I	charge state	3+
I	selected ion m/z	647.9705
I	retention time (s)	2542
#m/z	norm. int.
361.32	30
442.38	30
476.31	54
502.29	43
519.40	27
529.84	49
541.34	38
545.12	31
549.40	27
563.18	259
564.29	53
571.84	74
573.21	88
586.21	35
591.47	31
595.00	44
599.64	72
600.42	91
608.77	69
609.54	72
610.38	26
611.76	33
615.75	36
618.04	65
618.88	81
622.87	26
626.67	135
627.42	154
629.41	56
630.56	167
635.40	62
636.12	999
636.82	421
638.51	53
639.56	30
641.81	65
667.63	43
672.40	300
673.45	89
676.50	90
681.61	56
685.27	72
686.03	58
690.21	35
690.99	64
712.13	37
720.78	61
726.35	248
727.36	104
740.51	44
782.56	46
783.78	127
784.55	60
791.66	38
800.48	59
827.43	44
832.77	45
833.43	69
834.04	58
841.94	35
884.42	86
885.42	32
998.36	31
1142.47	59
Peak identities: y(4) at 476.31, b(4) at 502.29, b(10) 2+ at 529.84, y(5) at 563.18, y(5) isotope at 564.29, y(11) 2+ at 571.84, b(5) at 573.21, y(12) 2+ at 636.12, b(6) at 672.40, b(6) isotope at 673.45, y(13)-H2O 2+ at 676.50, y(6) at 726.35, y(6) isotope at 727.36, b(7) at 800.48, y(16) 2+ at 841.94, y(8) at 884.42, y(8) isotope at 885.42, y(9) at 998.36, y(11) at 1142.47
Peptide candidates:
* MKELAVQSGNGTYSDADR - 0.99
Modified residues: none; Formula: C79H128N24O31S; Precursor error: -0.1 ppm; Intensity explained: 48%; Cleavages seen: 10 of 17; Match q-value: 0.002; Protein match: Flagellar filament 41 kDa core protein (fla, P11089); Protein positions: 90-107; Species: Borreliella burgdorferi; Precursor neutral mass: 1940.890 Da

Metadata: This one is from Borreliella burgdorferi. Recorded for this sample: run type: fraction series; strain: B31-5A4; material: cell lysate; medium: BSK-II medium; extract: glycerol gradient 10-40% fraction; fraction: fraction 2. Digest: trypsin. Instrument: LTQ Orbitrap Velos (fragmentation by CID). MS2 resolution: low (0.5 m/z tolerance).